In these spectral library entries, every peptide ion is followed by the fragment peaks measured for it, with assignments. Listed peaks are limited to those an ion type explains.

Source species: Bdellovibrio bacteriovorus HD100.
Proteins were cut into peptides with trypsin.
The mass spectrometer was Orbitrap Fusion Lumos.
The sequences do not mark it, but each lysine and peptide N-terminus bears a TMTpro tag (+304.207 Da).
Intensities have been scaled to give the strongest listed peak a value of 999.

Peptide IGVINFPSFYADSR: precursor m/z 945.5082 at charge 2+
245.124, 36 <y2-NH3>; 262.150, 999 <y2>; 305.214, 200 <whole tag>; 314.150, 34 <int(FPS-H2O)>;
332.159, 34 <int(FPS)>; 360.150, 27 <y3-NH3>; 377.178, 51 <y3>; 390.303, 264 <a1>;
418.298, 512 <b1>; 448.214, 34 <y4>; 475.320, 319 <b2>; 495.223, 21 <int(PSFY)>;
546.392, 165 <a3>; 574.387, 448 <b3>; 594.251, 24 <y5-NH3>; 611.276, 61 <y5>;
659.475, 32 <a4>; 681.286, 71 <int(PSFYAD)>; 687.471, 274 <b4>; 758.344, 42 <y6>;
773.520, 35 <a5>; 801.513, 344 <b5>; 828.353, 21 <y7-NH3>; 845.375, 41 <y7>;
920.588, 93 <a6>; 925.402, 57 <y8-NH3>; 936.499, 83 <p-H2O++>; 936.993, 116 <p-NH3++>;
942.429, 358 <y8>; 948.582, 297 <b6>; 1072.474, 24 <y9-NH3>; 1089.497, 158 <y9>;
1132.668, 30 <b8>; 1186.512, 60 <y10-NH3>; 1203.540, 296 <y10>; 1261.728, 19 <b9-H2O>;
1279.741, 32 <b9>; 1316.624, 291 <y11>; 1415.692, 77 <y12>; 1454.704, 23 <y13-H2O>;
1455.681, 31 <y13-NH3>; 1472.714, 633 <y13>; 1628.860, 96 <b12>
Estimated confidence: 99%

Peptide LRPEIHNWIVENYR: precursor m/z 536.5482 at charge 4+
159.091, 393 <immonium W>; 175.118, 311 <y1>; 287.704, 50 <b2++>; 338.181, 62 <y2>;
350.884, 90 <b6+++>; 388.898, 313 <b7+++>; 400.750, 248 <b4++>; 450.924, 180 <b8+++>;
452.226, 158 <y3>; 457.292, 237 <b5++>; 525.822, 758 <b6++>; 581.267, 376 <y4>;
582.843, 999 <b7++>; 675.883, 175 <b8++>; 680.335, 865 <y5>; 793.419, 362 <y6>;
979.500, 62 <y7>
Estimated confidence: 99%

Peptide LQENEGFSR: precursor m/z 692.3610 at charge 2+
245.124, 224 <y2-NH3>; 262.151, 95 <y2>; 305.214, 222 <whole tag>; 390.303, 271 <a1>;
392.192, 105 <y3-NH3>; 418.298, 534 <b1>; 466.240, 999 <y4>; 546.357, 216 <b2>;
595.283, 123 <y5>; 647.400, 58 <a3>; 675.399, 330 <b3>; 683.356, 131 <p-H2O++>;
683.848, 249 <p-NH3++>; 709.325, 526 <y6>; 789.441, 182 <b4>; 838.367, 147 <y7>;
918.484, 318 <b5>; 948.420, 108 <y8-H2O>; 949.400, 78 <y8-NH3>; 958.474, 62 <b6-NH3>;
966.426, 493 <y8>; 975.506, 404 <b6>
Estimated confidence: 99%